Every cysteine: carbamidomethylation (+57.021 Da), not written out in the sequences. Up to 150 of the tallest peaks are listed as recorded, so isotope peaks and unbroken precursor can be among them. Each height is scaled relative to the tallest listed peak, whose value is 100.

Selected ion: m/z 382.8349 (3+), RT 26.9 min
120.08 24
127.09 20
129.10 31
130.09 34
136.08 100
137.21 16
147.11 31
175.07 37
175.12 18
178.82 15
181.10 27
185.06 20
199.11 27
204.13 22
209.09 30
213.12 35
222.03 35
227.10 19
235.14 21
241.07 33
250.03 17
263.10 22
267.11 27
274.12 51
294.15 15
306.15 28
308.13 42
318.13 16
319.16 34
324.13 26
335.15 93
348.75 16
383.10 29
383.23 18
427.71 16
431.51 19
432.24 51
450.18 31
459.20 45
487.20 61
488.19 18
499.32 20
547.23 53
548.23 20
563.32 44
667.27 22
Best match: HEGYLPDCR
Probability correct: 90%
Molecular formula: C48H71N15O16S; Share of listed intensity explained: 38%; Bonds covered: 7 of 8; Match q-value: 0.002; Observed mass: 1145.483 Da
Annotated peaks: 175.12 y1+, 335.15 y2+, 450.18 y3+, 547.23 y4+, 274.12 y4++, 267.11 b2+, 324.13 b3+, 487.20 b4+, 318.13 y2-NH3+, 459.20 a4+, 136.08 imm Y, 548.23 y4+ isotope

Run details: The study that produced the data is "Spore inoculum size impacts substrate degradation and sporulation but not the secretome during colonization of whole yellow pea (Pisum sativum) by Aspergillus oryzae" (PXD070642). Organisms in this study: Lathyrus oleraceus and Aspergillus oryzae RIB40. Proteins were proteolysed with trypsin. These spectra were measured on Orbitrap Exploris 480.